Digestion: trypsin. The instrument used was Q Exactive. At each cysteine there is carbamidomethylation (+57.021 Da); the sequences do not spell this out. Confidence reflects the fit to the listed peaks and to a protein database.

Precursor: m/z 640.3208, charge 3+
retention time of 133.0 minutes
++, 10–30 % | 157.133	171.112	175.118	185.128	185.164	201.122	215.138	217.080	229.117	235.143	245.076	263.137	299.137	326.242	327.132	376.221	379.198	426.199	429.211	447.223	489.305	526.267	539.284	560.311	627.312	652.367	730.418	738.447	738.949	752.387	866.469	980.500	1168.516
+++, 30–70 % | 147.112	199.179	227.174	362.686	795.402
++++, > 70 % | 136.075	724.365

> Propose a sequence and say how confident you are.
ILVYYVDEEAPTFTMK
P(correct): 99%

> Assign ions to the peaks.
147.112 (y1), 379.198 (y3), 526.267 (y4), 627.312 (y5), 724.365 (y6), 362.686 (y6²⁺), 795.402 (y7), 1168.516 (y10), 227.174 (b2), 326.242 (b3), 489.305 (b4), 652.367 (b5), 866.469 (b7), 199.179 (a2), 217.080 (DE-CO internal), 235.143 (VY-CO internal), 245.076 (DE internal), 263.137 (VY internal), 299.137 (YY-CO internal), 327.132 (YY internal), 376.221 (LVY internal), 426.199 (VYY internal), 447.223 (PTFT internal), 539.284 (LVYY internal), 136.075 (Imm-Y)

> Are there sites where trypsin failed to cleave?
No missed sites.

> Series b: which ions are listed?
b2, b3, b4, b5 and b7.

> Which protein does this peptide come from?
Epithelial cell adhesion molecule (EPCAM, A0A671V6T6), residues 247 to 262.

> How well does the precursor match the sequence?
Against the calculated m/z of 640.3217, the error is -1.5 ppm.